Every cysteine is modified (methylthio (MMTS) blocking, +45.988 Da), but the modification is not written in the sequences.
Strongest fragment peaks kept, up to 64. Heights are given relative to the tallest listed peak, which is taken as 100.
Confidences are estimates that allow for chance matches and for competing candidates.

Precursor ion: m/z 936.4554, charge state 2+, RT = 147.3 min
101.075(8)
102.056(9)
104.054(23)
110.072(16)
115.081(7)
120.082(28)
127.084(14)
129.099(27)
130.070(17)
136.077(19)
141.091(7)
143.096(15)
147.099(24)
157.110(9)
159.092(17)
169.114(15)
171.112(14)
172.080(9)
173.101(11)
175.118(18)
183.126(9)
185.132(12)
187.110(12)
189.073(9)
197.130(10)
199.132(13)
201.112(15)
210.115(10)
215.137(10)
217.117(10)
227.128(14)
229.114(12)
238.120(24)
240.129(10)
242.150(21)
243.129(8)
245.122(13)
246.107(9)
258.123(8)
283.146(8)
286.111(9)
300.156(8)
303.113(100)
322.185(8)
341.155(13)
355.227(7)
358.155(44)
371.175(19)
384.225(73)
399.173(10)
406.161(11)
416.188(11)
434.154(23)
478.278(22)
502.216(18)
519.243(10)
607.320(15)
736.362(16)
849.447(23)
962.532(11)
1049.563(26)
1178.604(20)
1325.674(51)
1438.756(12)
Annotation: 175.118 -> y1 +R | 322.185 -> y2 +F | 478.278 -> y4 +GV | 607.320 -> y5 +E | 736.362 -> y6 +E | 849.447 -> y7 +L | 962.532 -> y8 +I | 1049.563 -> y9 +S | 1178.604 -> y10 +E | 1325.674 -> y11 +F | 1438.756 -> y12 +I | 303.113 -> b3 +MGN | 434.154 -> b4 +M | 157.110 -> y1-H2O | 406.161 -> a4 | 102.056 -> imm. E | 104.054 -> imm. M | 120.082 -> imm. F
Sequence: MGNMIFESILEEGVFR
Confidence in the match: 99%
Modified residues: none
Elemental formula: C83H130N20O25S2
Theoretical neutral mass: 1870.8957 Da
Error: +0.3 ppm
Share of listed intensity explained: 39%
Cleavages seen: 12 of 15
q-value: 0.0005

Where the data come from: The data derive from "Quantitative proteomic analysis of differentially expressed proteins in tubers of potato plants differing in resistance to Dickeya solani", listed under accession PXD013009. Organism(s): Solanum tuberosum. Recorded for this sample: material: tuber tissue. Proteins were proteolysed with trypsin. Mass spectrometer used: Q Exactive.